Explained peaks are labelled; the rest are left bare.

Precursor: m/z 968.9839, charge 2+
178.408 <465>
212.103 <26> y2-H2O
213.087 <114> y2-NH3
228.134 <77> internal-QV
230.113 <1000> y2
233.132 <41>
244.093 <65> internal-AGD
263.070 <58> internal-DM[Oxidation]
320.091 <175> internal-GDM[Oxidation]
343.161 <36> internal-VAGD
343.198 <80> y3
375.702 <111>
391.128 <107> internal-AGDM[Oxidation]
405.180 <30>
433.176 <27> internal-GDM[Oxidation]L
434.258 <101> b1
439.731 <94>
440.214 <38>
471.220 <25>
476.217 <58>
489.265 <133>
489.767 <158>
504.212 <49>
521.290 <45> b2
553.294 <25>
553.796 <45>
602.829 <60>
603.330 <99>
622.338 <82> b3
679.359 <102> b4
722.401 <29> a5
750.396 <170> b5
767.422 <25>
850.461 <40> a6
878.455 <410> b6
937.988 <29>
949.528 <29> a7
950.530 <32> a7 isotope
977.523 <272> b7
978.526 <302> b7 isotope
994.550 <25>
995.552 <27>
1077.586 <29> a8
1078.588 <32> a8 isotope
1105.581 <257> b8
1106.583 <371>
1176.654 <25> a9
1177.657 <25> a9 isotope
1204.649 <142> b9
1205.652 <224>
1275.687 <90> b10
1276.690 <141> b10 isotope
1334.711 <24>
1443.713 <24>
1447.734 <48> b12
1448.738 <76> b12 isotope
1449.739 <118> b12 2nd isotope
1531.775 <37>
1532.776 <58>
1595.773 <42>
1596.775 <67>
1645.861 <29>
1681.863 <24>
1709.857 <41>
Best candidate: [TMTpro]-ESTGAQVQVAGDM[Oxidation]LPN
Estimated confidence: 99%
Calculated mass: 1935.9532 Da | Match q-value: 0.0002 | Observed mass: 1935.953 Da | Cleavage: one end was not made by the enzyme | Order not shown by the fragments: G11-D12, P15-N16

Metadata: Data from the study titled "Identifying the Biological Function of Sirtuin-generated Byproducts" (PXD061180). This one is from Homo sapiens. Recorded for this sample: strain: HCT116; material: cell lysate; extract: soluble fraction after 48-58 °C heat gradient; multiplexed treatments: water control, O-acetyl-ADP-ribose, ADP-ribose, nicotinamide, NAD, AMP (1 mM each). Protease for the digest: trypsin. Tandem mass spectra were obtained on Orbitrap Fusion Lumos by means of HCD fragmentation.